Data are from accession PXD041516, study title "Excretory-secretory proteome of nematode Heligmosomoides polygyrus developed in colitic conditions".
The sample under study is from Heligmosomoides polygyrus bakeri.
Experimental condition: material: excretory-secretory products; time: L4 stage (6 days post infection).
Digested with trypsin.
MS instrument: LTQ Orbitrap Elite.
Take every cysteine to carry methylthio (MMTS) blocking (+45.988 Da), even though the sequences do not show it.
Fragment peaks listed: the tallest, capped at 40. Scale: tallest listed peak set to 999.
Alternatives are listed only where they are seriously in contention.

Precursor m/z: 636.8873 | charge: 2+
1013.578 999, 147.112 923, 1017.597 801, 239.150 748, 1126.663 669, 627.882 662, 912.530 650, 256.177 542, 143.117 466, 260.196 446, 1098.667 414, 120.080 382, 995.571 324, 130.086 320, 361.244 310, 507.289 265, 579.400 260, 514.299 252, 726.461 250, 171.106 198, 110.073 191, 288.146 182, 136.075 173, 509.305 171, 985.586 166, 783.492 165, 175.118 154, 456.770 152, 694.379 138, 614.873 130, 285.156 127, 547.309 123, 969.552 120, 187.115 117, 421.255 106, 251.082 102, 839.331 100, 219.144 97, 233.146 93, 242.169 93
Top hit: VRPIIFGETIK 99%
Elemental formula: C60H101N15O15; Monoisotopic mass: 1271.7602 Da; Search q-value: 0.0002; Source protein: Gamma-glutamyltranspeptidase (HPBE_LOCUS16606, A0A3P8BLR6); Cleavage: one end was not made by the enzyme; Order not shown by the fragments: V1-R2, P3-I5
Ion assignments:
immonium F: 120.080
y1-NH3: 130.086
y1: 147.112
b2-NH3: 239.150
b2: 256.177
y2: 260.196
y3: 361.244
b8++: 456.770
b9++: 507.289
y9++: 509.305
y5: 547.309
b5: 579.400
precursor-H2O++: 627.882
y6: 694.379
b6: 726.461
b7: 783.492
b8: 912.530
a9: 985.586
b9-H2O: 995.571
b9: 1013.578
y9: 1017.597
a10: 1098.667
b10: 1126.663